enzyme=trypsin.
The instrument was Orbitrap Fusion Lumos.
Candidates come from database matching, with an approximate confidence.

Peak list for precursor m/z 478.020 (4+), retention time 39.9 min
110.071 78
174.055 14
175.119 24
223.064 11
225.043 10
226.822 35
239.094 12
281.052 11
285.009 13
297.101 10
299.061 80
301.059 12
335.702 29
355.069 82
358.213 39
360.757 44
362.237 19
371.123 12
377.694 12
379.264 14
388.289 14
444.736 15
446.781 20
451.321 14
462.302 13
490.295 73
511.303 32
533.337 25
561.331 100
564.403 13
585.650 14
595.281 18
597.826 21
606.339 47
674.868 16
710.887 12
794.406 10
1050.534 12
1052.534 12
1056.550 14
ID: [+304.2071]-GQAHW[+3.9949]EGDIK[+304.2071]R
Confidence: 90%
Could also be: none found
Matched intensity: 52%
Fragment annotation: 110.071: imm(H), 175.119: y1+, 360.757: y3++, 362.237: b1+, 444.736: b5++, 446.781: y5++, 462.302: a2+, 490.295: b2+, 511.303: y6++, 533.337: a3+, 561.331: b3+, 595.281: b8++, 597.826: y7-NH3++, 606.339: y7++, 674.868: y8++